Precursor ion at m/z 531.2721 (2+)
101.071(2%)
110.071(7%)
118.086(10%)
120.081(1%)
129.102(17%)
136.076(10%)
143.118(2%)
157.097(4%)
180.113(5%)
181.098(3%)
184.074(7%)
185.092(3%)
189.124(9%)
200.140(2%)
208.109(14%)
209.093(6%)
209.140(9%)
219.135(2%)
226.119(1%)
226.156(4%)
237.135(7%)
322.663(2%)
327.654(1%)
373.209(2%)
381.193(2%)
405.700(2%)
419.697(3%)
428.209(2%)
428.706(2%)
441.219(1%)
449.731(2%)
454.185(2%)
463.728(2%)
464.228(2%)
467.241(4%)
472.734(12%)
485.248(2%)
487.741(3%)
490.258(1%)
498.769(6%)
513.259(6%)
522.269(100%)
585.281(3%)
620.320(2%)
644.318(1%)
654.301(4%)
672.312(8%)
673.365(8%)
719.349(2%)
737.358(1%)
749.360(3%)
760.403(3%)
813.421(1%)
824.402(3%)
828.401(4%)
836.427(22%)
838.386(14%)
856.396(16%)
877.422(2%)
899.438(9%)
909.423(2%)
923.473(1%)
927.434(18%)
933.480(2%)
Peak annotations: y1 +V (118.086); y2 +A (189.124); y4 +PS (373.209); y7 +GRS (673.365); y8 +Y (836.427); y9 +P (933.480); y9²⁺ (467.241); b2 +QP (226.119); b9²⁺ (472.734); b2-H2O (208.109); b2-NH3 (209.093); b5-NH3 (585.281); b6-NH3 (672.312); b8-NH3 (856.396); b8-H2O²⁺ (428.209); b8-NH3²⁺ (428.706); b9-NH3 (927.434); b9-H2O²⁺ (463.728); a1 (101.071); prec-H2O²⁺ (522.269); internal-SP-CO (157.097); internal-SP (185.092); internal-YGRS (464.228); imm. Y (136.076)
Leading candidate: QPYGRSPSAV
ID confidence: almost certain
PTMs: none | Elemental formula: C46H72N14O15 | Monoisotopic mass: 1060.5302 Da | Error: -0.5 ppm | Cleavages seen: 6 of 9 | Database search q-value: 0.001 | Source protein: AT-rich interactive domain-containing protein 1A (ARID1A, O14497) | Residues the ladder does not order: G4-S6, P7-S8

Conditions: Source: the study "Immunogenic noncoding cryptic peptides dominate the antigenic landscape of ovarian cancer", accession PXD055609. Biological source: Homo sapiens. Sample conditions: clinical group: metastatic ovarian cancer; extract: HLA class I immunopeptidome. Digestion protocol: none (no protease). Data were collected with HCD fragmentation on Orbitrap Eclipse.